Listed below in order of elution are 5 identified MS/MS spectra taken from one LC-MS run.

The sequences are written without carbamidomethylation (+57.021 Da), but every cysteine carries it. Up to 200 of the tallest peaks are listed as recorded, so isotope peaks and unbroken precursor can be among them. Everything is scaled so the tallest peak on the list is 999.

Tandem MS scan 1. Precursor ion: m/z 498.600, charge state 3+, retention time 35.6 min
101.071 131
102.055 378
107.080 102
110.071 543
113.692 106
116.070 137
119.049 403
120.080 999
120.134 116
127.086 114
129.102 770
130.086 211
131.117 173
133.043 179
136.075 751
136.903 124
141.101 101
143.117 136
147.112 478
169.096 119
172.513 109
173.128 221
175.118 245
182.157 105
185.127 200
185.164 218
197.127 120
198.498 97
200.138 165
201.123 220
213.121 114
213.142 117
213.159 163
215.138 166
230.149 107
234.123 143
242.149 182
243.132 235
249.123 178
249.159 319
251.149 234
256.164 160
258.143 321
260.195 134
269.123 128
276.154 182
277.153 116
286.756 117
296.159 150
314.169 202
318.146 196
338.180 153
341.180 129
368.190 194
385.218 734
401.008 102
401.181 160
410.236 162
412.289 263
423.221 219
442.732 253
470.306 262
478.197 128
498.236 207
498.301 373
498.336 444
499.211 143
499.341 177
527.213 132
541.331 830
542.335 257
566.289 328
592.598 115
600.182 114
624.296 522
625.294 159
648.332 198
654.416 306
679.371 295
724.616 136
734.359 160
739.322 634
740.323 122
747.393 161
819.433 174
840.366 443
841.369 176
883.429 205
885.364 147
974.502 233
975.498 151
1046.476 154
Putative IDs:
* KAVIELTDSNFEK, secure, 99%
Elemental formula: C66H108N16O23 | Theoretical neutral mass: 1492.7773 Da | Bond coverage: 9 of 12 | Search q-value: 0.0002 | Precursor neutral mass: 1492.778 Da
Fragment annotation: 102.055 -> imm. E; 120.080 -> imm. F; 129.102 -> y1-H2O; 130.086 -> y1-NH3; 141.101 -> b3-H2O²⁺; 147.112 -> y1; 200.138 -> b2; 258.143 -> y2-H2O; 276.154 -> y2; 412.289 -> b4; 423.221 -> y3; 541.331 -> b5; 542.335 -> b5+i; 624.296 -> y5; 625.294 -> y5+i; 654.416 -> b6; 739.322 -> y6; 740.323 -> y6+i; 747.393 -> prec²⁺; 840.366 -> y7; 841.369 -> y7+i

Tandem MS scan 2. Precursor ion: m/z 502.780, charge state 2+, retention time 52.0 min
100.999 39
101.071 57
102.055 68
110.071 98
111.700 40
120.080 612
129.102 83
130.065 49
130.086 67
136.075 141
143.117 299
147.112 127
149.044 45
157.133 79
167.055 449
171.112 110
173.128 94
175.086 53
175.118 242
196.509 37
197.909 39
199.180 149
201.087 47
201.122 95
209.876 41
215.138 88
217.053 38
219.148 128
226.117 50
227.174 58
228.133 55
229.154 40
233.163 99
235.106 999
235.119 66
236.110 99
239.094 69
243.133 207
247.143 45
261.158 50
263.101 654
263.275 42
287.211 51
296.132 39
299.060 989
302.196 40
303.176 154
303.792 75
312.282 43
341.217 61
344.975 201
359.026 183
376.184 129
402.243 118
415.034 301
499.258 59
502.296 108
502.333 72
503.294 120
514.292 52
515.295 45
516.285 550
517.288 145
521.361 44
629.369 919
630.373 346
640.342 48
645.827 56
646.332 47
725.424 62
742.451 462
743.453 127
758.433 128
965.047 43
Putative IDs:
* DFILNVGAR, secure, 99%
Elemental formula: C45H73N13O13 | Theoretical neutral mass: 1003.5451 Da | Bond coverage: 6 of 8 | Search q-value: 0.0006 | Precursor neutral mass: 1003.545 Da
Fragment annotation: 120.080 -> imm. F; 175.118 -> y1; 199.180 -> int(IL-CO); 227.174 -> int(IL); 228.133 -> int(LN); 233.163 -> int(FI-CO); 235.106 -> a2; 236.110 -> a2+i; 261.158 -> int(FI); 263.101 -> b2; 303.176 -> y3; 341.217 -> int(ILN); 376.184 -> b3; 402.243 -> y4; 499.258 -> y5-NH3; 516.285 -> y5; 517.288 -> y5+i; 629.369 -> y6; 630.373 -> y6+i; 725.424 -> y7-NH3; 742.451 -> y7; 743.453 -> y7+i

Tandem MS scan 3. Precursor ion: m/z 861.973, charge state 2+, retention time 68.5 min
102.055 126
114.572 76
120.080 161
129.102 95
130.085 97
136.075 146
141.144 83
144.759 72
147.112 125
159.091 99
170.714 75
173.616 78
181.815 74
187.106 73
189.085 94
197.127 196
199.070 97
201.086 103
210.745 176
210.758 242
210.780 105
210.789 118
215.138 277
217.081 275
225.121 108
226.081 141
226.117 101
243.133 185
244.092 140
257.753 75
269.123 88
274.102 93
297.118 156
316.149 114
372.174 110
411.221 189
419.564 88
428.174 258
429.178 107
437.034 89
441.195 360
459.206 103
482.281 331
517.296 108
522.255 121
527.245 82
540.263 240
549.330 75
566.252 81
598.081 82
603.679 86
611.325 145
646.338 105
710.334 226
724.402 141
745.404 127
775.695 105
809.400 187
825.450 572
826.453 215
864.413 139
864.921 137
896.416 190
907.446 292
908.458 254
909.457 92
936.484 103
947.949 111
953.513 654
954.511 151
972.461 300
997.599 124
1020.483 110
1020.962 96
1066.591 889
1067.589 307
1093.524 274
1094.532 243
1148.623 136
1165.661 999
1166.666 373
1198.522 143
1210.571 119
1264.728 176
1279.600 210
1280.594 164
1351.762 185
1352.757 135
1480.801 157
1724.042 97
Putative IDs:
* EIESVVLQTLEGHLR, secure, 99%
Elemental formula: C75H127N21O25 | Theoretical neutral mass: 1721.9312 Da | Bond coverage: 10 of 14 | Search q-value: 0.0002 | Precursor neutral mass: 1721.931 Da
Fragment annotation: 102.055 -> a1; 187.106 -> int(SV); 189.085 -> int(ES-CO); 199.070 -> int(ES-H2O); 215.138 -> a2; 217.081 -> int(ES); 225.121 -> b2-H2O; 243.133 -> b2; 316.149 -> int(ESV); 372.174 -> b3; 441.195 -> b4-H2O; 459.206 -> b4; 482.281 -> y4; 540.263 -> b5-H2O; 611.325 -> y5; 724.402 -> y6; 825.450 -> y7; 826.453 -> y7+i; 936.484 -> y8-NH3; 953.513 -> y8; 954.511 -> y8+i; 1066.591 -> y9; 1067.589 -> y9+i; 1165.661 -> y10; 1166.666 -> y10+i; 1264.728 -> y11; 1351.762 -> y12; 1352.757 -> y12+i; 1480.801 -> y13

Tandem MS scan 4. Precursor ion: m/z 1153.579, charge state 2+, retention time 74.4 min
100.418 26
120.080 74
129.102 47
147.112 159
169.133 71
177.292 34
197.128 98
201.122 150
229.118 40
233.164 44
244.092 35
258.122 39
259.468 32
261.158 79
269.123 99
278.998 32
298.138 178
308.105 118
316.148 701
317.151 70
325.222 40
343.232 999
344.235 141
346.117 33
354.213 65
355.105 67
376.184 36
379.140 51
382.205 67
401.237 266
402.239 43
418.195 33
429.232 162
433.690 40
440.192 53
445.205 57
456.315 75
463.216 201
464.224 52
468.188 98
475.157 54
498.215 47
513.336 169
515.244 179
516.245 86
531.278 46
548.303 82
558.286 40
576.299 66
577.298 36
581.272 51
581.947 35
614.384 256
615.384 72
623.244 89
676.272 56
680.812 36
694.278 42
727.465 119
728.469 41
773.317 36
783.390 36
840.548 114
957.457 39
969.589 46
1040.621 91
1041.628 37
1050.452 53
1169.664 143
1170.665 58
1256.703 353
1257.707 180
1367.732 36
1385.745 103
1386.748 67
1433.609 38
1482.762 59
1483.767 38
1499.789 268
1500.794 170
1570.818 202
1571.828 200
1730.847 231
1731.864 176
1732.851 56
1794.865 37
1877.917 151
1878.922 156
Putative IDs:
* LSDIFCANESEAELLTGIPVK, secure, 99%
Elemental formula: C101H164N24O35S | Theoretical neutral mass: 2305.1512 Da | Bond coverage: 18 of 20 | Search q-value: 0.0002 | Precursor neutral mass: 2305.143 Da
Fragment annotation: 120.080 -> imm. F; 129.102 -> y1-H2O; 147.112 -> y1; 169.133 -> int(PV-CO); 197.128 -> int(PV); 201.122 -> b2; 229.118 -> int(DI); 233.164 -> int(IF-CO); 244.092 -> int(NE); 261.158 -> int(IF); 298.138 -> b3-H2O; 308.105 -> int(FC); 316.148 -> b3; 317.151 -> b3+i; 325.222 -> y3-H2O; 343.232 -> y3; 344.235 -> y3+i; 346.117 -> int(CAN); 376.184 -> int(DIF); 379.140 -> int(FCA); 401.237 -> a4; 402.239 -> a4+i; 429.232 -> b4; 456.315 -> y4; 463.216 -> int(SDIF); 464.224 -> int(SDIF)+i; 475.157 -> int(CANE); 513.336 -> y5; 548.303 -> a5; 558.286 -> b5-H2O; 576.299 -> b5; 577.298 -> b5+i; 614.384 -> y6; 615.384 -> y6+i; 727.465 -> y7; 728.469 -> y7+i; 840.548 -> y8; 969.589 -> y9; 1040.621 -> y10; 1041.628 -> y10+i; 1050.452 -> b9; 1169.664 -> y11; 1170.665 -> y11+i; 1256.703 -> y12; 1257.707 -> y12+i; 1367.732 -> y13-H2O; 1385.745 -> y13; 1386.748 -> y13+i; 1482.762 -> y14-NH3; 1483.767 -> y14-NH3+i; 1499.789 -> y14; 1500.794 -> y14+i; 1570.818 -> y15; 1571.828 -> y15+i; 1730.847 -> y16; 1731.864 -> y16+i; 1877.917 -> y17; 1878.922 -> y17+i

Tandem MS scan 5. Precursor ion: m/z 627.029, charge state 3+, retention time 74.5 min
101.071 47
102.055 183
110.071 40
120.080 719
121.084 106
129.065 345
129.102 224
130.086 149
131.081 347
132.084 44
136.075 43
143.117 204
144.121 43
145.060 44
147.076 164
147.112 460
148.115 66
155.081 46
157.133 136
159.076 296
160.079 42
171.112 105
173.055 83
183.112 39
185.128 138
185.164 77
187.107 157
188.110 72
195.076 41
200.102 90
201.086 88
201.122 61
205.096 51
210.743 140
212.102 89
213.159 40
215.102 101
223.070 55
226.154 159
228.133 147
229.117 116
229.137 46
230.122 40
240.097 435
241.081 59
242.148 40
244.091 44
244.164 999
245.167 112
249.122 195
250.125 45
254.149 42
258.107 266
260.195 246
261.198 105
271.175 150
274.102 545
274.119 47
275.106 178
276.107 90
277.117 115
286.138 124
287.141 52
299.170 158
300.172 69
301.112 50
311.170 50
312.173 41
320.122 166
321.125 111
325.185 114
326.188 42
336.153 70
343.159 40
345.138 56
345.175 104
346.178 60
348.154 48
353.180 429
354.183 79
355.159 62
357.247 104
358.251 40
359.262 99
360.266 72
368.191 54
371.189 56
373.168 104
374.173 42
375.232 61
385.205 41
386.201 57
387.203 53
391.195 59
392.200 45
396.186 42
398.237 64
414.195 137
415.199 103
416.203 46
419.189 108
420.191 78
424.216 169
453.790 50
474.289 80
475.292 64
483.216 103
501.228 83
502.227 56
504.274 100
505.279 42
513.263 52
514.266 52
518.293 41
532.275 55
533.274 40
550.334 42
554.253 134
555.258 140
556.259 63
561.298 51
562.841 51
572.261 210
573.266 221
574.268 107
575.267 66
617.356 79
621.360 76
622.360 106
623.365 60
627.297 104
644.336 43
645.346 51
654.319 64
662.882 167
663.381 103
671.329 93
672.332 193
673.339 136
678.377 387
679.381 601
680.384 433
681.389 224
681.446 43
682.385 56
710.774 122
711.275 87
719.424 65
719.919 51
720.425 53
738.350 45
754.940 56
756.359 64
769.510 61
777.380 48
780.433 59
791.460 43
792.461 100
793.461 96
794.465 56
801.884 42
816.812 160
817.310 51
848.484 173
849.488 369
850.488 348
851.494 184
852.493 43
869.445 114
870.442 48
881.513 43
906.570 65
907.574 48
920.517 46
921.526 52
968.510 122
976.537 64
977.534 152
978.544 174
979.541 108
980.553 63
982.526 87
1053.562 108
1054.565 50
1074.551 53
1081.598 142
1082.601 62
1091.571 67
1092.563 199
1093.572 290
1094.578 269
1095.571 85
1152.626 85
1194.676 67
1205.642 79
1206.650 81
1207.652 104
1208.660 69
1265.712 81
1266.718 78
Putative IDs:
* EQLAIAEFAHSLLVIPK, secure, 99%
Elemental formula: C88H143N21O24 | Theoretical neutral mass: 1878.0615 Da | Bond coverage: 10 of 16 | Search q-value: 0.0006 | Precursor neutral mass: 1878.065 Da
Fragment annotation: 101.071 -> imm. Q; 102.055 -> a1; 110.071 -> imm. H; 120.080 -> imm. F; 121.084 -> imm. F+i; 129.102 -> y1-H2O; 130.086 -> y1-NH3; 147.112 -> y1; 148.115 -> y1+i; 226.154 -> y2-H2O; 240.097 -> b2-H2O; 241.081 -> b2-NH3; 244.164 -> y2; 245.167 -> y2+i; 258.107 -> b2; 348.154 -> int(AEF); 353.180 -> b3-H2O; 354.183 -> b3-H2O+i; 357.247 -> y3; 358.251 -> y3+i; 371.189 -> b3; 385.205 -> int(AIAE); 419.189 -> int(AEFA); 424.216 -> b4-H2O; 453.790 -> y8²⁺; 562.841 -> y10²⁺; 662.882 -> y12²⁺; 663.381 -> y12²⁺+i; 719.424 -> y13²⁺; 719.919 -> y13²⁺+i; 720.425 -> y13²⁺+2i; 754.940 -> y14²⁺; 769.510 -> y7; 906.570 -> y8; 907.574 -> y8+i
Probable co-eluting peptide: SADVAGAVIDGAGLGFDVLK (3+), giving 159.076 -> b2; 260.195 -> y2; 274.102 -> b3; 359.262 -> y3; 373.168 -> b4; 474.289 -> y4; 501.228 -> b6; 572.261 -> b7; 621.360 -> y5; 671.329 -> b8; 678.377 -> y6; 791.460 -> y7; 848.484 -> y8; 976.537 -> y10; 1091.571 -> y11

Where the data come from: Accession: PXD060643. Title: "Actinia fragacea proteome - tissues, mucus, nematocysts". The biological source of the sample is Actinia fragacea. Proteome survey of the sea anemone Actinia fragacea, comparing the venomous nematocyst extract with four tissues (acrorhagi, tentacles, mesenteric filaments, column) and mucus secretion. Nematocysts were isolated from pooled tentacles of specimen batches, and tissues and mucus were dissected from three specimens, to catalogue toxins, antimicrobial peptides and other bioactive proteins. Enzyme: trypsin. Spectra from Q Exactive HF.